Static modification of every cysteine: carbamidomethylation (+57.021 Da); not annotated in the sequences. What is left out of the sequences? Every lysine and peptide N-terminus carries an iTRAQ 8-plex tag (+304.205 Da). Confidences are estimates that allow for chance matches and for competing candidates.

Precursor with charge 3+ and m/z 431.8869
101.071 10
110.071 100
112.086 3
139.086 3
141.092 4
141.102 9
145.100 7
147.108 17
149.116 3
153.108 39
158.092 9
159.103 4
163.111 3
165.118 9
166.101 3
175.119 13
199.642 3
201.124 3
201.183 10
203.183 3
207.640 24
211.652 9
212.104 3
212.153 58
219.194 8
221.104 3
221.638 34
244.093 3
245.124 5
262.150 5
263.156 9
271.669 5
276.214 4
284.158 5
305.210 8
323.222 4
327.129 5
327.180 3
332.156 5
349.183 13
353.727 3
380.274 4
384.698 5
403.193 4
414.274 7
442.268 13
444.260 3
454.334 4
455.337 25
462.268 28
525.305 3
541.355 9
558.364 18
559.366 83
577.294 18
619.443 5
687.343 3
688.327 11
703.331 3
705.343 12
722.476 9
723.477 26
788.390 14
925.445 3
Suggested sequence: HM[Oxidation]QDLSSR [99%]
Modified residues: oxidation on M2
Elemental formula: C45[13C]7H88N17[15N]O18S
Monoisotopic mass: 1292.6450 Da
Bond coverage: 7 of 7
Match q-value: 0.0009
Order taken from the database: none
Fragment matches: 101.071 is imm. Q | 110.071 is imm. H | 112.086 is imm. R-NH3 | 158.092 is y1-NH3 | 175.119 is y1 | 221.638 is b1(2+) | 245.124 is y2-NH3 | 262.150 is y2 | 305.210 is cleaved tag | 332.156 is y3-NH3 | 349.183 is y3 | 414.274 is a1 | 442.268 is b1 | 444.260 is y4-H2O | 462.268 is y4 | 525.305 is b2-CH4SO | 577.294 is y5 | 687.343 is y6-H2O | 688.327 is y6-NH3 | 705.343 is y6 | 788.390 is y7-CH4SO

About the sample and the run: Organism: Capra hircus. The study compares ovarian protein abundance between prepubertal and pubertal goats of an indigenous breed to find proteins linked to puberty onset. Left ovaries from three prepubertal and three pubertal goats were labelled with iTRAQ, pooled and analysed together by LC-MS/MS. The digest was prepared with trypsin. MS used: Q Exactive HF.